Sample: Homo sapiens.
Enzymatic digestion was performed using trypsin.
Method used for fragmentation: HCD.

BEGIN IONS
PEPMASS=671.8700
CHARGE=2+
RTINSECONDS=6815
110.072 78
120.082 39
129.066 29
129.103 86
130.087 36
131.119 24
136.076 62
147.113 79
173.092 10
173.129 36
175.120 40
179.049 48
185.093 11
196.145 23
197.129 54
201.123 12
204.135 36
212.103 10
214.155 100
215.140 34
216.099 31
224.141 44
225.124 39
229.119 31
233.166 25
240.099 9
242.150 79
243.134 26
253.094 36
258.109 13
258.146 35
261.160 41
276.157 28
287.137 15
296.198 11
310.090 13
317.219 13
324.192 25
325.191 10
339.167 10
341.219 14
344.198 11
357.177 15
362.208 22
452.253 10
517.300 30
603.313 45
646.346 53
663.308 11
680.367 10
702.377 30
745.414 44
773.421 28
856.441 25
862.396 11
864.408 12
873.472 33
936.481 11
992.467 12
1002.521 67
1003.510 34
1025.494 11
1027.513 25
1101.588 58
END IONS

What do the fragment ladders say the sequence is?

Precursor record: m/z 671.8700 | charge 2+ | neutral mass 1341.725 Da.

The y series is read from the C-terminus and starts from water plus a proton (19.018):
y1 147.113: +128.095 = K
y2 276.157: +129.044 = tentatively E
y4 517.300: +241.143 = a gap (could be L/I + Q, in either order)
y5 646.346: +129.046 = E
y6 745.414: +99.068 = V
y7 873.472: +128.058 = Q
y8 1002.521: +129.049 = E
y9 1101.588: +99.067 = V
Interval from the last y ion to the full peptide (MH+): 241.14 = a gap (could be L/I + Q, in either order)

Start at 1.007 (a proton) and follow the b series from the N-terminus:
b2 242.150: +241.143 = a gap (could be L/I + Q, in either order)
b3 341.219: +99.069 = V

That gives [gap 241.143]VEQVE[gap 241.143][gap 129.044]K; these steps do not settle the rest.

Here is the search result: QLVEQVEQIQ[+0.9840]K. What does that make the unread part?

241.143: QL, 241.143 by calculation
241.143: QI, 241.143 by calculation
129.044: Q[+0.9840], 129.043 by calculation
Calculated mass 1341.714 Da; observed 1341.725 Da.

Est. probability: 90%
Peak identities:
129.103 y1-H2O+
130.087 y1-NH3+
147.113 y1+
214.155 a2+
224.141 b2-H2O+
225.124 b2-NH3+
242.150 b2+
258.146 y2-H2O+
276.157 y2+
324.192 b3-NH3+
339.167 int(VEQ-H2O)
341.219 b3+
357.177 int(VEQ)
452.253 b4-H2O+
517.300 y4+
646.346 y5+
680.367 b6-NH3+
745.414 y6+
856.441 y7-NH3+
873.472 y7+
936.481 b8-H2O+
1002.521 y8+
1101.588 y9+